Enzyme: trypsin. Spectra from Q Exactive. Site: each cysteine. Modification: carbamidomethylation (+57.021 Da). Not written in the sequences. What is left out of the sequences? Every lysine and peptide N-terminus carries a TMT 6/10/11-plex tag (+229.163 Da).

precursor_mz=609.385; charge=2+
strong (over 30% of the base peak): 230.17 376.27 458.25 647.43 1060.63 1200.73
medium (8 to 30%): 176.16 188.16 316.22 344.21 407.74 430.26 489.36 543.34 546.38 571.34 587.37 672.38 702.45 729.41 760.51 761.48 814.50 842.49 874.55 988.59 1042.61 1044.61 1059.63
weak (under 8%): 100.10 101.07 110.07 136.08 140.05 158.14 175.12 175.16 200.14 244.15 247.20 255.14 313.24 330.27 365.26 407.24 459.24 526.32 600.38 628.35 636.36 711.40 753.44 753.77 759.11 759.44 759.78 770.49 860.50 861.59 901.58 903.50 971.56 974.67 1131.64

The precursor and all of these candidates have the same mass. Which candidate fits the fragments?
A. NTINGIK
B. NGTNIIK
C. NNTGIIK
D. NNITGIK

D, that is, NNITGIK.

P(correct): 99%
Peaks accounted for: 376.27 [y1 +K] | 489.36 [y2 +I] | 546.38 [y3 +G] | 647.43 [y4 +T] | 760.51 [y5 +I] | 874.55 [y6 +N] | 344.21 [b1 +N] | 458.25 [b2 +N] | 571.34 [b3 +I] | 672.38 [b4 +T] | 729.41 [b5 +G] | 842.49 [b6 +I] | 711.40 [b5-H2O] | 316.22 [a1] | 430.26 [a2] | 543.34 [a3] | 814.50 [a6] | 600.38 [precursor-H2O++] | 230.17 [intact tag]